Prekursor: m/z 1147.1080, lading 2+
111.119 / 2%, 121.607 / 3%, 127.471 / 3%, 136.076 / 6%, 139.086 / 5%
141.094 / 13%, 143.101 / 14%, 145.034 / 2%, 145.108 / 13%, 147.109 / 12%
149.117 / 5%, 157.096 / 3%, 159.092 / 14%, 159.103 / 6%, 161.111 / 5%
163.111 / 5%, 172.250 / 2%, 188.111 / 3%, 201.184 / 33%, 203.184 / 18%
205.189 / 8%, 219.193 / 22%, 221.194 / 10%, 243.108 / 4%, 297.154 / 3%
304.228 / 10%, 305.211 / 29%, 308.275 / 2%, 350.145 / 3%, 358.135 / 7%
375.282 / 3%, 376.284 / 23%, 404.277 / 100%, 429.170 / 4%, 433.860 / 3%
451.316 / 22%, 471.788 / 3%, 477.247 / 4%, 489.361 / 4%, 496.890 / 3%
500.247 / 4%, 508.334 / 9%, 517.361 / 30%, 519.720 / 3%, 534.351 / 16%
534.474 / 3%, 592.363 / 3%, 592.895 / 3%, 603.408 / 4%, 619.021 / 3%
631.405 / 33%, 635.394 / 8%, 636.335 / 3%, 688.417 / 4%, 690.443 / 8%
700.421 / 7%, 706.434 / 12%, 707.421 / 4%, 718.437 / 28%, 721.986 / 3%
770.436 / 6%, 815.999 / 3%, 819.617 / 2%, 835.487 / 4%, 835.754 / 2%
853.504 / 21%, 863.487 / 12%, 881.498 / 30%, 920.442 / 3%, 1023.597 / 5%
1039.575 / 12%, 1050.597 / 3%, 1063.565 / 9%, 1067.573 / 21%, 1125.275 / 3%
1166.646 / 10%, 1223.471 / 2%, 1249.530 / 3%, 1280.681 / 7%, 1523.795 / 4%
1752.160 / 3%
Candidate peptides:
* (itraq8)-VLNSYWVNQDATM(ox)K(itraq8), very high
Mods: an iTRAQ 8-plex tag on the N-terminus, oxidation on M13 and an iTRAQ 8-plex tag on K14 | Explained intensity: 58% | Bond coverage: 10 of 13 | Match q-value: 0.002 | Taxon: Phaeodactylum tricornutum | Observed mass: 2292.201 Da
What each peak is: 136.08 immonium Y | 159.09 immonium W | 243.11 int(NQ) | 305.21 whole tag | 358.14 int(NQD) | 376.28 a1 | 404.28 b1 | 429.17 int(NQDA) | 451.32 y1 | 517.36 b2 | 534.35 y2-CH4SO | 603.41 a3 | 631.41 b3 | 690.44 a4 | 700.42 b4-H2O | 706.43 y4-CH4SO | 718.44 b4 | 770.44 y4 | 853.50 a5 | 863.49 b5-H2O | 881.50 b5 | 1063.57 y7-CH4SO | 1067.57 b6 | 1166.65 b7 | 1280.68 b8

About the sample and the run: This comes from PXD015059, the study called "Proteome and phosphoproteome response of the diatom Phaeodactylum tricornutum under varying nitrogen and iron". The material is from Phaeodactylum tricornutum. The enzyme used for digestion was trypsin. What were the spectra measured on? LTQ Orbitrap Velos.